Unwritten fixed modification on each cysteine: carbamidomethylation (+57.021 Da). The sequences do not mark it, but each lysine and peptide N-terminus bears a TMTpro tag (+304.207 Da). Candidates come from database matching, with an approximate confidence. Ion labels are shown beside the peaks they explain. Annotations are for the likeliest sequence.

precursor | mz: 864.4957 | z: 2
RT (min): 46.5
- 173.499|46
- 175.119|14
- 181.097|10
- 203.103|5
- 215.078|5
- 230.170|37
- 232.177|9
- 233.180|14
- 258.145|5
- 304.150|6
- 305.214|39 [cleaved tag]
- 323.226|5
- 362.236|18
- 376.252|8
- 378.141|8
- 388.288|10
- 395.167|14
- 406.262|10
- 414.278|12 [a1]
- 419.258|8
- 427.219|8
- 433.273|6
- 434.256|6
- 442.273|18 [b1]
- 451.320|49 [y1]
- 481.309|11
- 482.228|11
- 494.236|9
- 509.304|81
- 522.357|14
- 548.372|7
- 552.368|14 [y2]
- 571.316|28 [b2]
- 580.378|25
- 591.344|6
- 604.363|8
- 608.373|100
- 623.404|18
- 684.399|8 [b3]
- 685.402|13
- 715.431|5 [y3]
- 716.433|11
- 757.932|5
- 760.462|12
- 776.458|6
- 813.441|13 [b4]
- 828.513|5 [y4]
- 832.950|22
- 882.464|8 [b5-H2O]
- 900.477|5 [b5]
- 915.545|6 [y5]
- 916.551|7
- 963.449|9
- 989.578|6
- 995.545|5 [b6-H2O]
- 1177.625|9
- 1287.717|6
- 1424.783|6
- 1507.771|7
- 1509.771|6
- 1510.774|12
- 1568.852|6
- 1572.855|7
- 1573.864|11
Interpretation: HEIESLYTK - 0.99
Elemental formula: C66[13C]14H128N14[15N]4O23
Calculated monoisotopic mass: 1726.9751 Da
Precursor mass error: +1.0 ppm
Share of listed intensity explained: 23%
Cleavages seen: 8 of 8
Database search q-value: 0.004
Observed mass: 1726.977 Da

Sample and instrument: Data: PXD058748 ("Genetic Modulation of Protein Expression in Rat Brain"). Origin (species): Rattus norvegicus. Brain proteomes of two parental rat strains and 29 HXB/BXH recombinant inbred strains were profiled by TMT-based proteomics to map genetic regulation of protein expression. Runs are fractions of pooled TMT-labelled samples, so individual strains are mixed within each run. Recorded for this sample: material: whole brain. Digestion protease: trypsin. Fragmentation by HCD; spectra measured on Orbitrap Fusion.